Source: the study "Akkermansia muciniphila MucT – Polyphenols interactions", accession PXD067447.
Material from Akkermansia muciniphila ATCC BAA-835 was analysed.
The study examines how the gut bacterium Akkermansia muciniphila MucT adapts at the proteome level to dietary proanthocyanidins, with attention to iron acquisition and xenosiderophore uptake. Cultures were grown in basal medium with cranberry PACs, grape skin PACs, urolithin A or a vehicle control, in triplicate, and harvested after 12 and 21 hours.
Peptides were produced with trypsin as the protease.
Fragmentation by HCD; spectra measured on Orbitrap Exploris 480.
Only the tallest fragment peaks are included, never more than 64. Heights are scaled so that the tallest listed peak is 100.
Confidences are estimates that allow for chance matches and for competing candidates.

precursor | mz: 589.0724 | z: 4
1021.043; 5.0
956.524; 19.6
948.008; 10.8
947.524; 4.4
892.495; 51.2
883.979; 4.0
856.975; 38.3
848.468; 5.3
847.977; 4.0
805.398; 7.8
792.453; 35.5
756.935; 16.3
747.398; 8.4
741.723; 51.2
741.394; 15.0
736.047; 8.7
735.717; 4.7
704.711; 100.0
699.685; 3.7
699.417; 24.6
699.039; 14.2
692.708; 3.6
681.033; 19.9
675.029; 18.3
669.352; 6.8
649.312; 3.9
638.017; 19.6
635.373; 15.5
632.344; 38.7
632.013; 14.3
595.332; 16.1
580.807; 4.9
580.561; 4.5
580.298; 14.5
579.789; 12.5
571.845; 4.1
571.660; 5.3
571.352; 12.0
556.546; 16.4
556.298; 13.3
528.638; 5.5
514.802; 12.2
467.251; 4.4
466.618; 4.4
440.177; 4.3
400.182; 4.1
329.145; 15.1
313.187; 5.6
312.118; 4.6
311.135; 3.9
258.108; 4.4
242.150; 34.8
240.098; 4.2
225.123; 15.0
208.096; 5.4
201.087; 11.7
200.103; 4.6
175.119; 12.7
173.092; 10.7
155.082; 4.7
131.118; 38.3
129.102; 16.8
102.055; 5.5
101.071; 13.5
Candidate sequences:
1) LQAEQAEADKQIAQAKAEVRR, 0.99
Molecular formula: C98H169N33O34
Explained intensity: 61%
Cleavages seen: 12 of 20
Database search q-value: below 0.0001
Stretches of unproven order: Q11-I12, A13-R20
Ions assigned: 101.071 [imm(Q)], 102.055 [imm(E)], 173.092 [internal AE-CO], 175.119 [y1], 200.103 [internal QA], 201.087 [internal AE], 225.123 [b2-NH3], 240.098 [internal EQ-H2O], 242.150 [b2], 258.108 [internal EQ], 311.135 [internal QAE-H2O], 313.187 [b3], 329.145 [internal QAE], 400.182 [internal AEQA], 466.618 [y12^3], 514.802 [y9^2], 528.638 [y14^3], 595.332 [y16^3], 635.373 [y11^2], 638.017 [y17^3], 681.033 [y18^3], 699.417 [y12^2], 704.711 [y19^3], 747.398 [y20^3], 756.935 [y13^2], 792.453 [y14^2], 847.977 [y15-H2O^2], 848.468 [y15-NH3^2], 856.975 [y15^2], 883.979 [y16-NH3^2], 892.495 [y16^2], 947.524 [y17-H2O^2], 948.008 [y17-NH3^2], 956.524 [y17^2], 1021.043 [y18^2]